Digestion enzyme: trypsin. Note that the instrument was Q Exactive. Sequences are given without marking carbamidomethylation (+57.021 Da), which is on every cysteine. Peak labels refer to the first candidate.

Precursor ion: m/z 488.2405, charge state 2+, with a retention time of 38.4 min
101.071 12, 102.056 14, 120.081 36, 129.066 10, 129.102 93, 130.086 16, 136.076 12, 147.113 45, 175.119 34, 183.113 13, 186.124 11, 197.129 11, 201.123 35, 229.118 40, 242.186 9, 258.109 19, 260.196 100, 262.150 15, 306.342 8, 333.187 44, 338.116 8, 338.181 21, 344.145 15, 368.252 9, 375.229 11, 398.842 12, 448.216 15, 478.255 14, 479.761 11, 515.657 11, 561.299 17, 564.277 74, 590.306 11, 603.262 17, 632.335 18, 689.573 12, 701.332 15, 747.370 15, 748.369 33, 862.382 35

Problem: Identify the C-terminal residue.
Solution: R = arginine.

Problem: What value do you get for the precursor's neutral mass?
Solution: From (m/z − 1.00728) × 2 we get 974.466 Da.

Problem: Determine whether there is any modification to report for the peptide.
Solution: None.

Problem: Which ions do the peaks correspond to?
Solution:
y1	175.119
y3	333.187
y4	448.216
y5	561.299
y6	632.335
y7	747.370
y8	862.382
b2	229.118
b3	344.145
a2	201.123

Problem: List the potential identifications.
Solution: LDDAIDGTR
ID confidence: almost certain

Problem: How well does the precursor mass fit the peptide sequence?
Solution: The calculated value is m/z 488.2407, and the resulting error is -0.5 ppm.

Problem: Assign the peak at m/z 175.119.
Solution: m/z 175.119 is due to y1, that is, the last residue (R), charge 1+.

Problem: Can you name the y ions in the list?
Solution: y1, y3, y4, y5, y6, y7 and y8.

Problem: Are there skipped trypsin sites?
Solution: None present.